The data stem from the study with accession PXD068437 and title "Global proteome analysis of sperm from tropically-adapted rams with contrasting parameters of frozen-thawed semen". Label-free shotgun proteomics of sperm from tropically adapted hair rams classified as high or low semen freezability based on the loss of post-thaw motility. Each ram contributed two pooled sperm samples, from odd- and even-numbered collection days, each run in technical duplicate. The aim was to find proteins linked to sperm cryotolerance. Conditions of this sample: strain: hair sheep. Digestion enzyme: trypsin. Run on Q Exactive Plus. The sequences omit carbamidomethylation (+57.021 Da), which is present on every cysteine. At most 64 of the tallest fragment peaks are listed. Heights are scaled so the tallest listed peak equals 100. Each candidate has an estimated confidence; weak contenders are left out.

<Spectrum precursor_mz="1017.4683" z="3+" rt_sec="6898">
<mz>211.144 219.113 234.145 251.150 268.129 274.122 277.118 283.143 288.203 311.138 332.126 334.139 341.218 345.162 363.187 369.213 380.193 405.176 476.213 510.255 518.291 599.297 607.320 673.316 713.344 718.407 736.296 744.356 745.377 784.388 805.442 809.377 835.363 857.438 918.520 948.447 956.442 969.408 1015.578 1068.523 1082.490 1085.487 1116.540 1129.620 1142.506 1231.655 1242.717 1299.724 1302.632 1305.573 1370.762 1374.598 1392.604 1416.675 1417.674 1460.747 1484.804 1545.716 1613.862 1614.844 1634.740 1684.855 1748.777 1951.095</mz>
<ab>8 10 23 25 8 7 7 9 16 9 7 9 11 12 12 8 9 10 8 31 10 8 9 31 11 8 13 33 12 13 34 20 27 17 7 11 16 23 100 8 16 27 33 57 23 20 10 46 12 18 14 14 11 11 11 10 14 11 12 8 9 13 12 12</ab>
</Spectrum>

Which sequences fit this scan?
LHEGGLSDFEGYSLENWVCLAYFESK (confidence 0.99)

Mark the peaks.
- y2, 234.145
- y3, 363.187
- y4, 510.255
- y5, 673.316
- y6, 744.356
- y7, 857.438
- y9, 1116.540
- y12, 1545.716
- b2, 251.150
- b3, 380.193
- b4^2, 219.113
- b6, 607.320
- b8, 809.377
- b9, 956.442
- b10, 1085.487
- b11, 1142.506
- b12, 1305.573
- b13, 1392.604
- b15, 1634.740
- b16, 1748.777
- b13-H2O, 1374.598
- internal FEG, 334.139
- internal CLA, 345.162

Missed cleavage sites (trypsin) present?
It has none.

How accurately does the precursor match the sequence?
Calculated m/z 1017.4674 implies an error of +0.9 ppm.

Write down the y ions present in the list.
y2, y3, y4, y5, y6, y7, y9 and y12.

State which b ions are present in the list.
b2, b3, b4, b6, b8, b9, b10, b11, b12, b13, b15 and b16.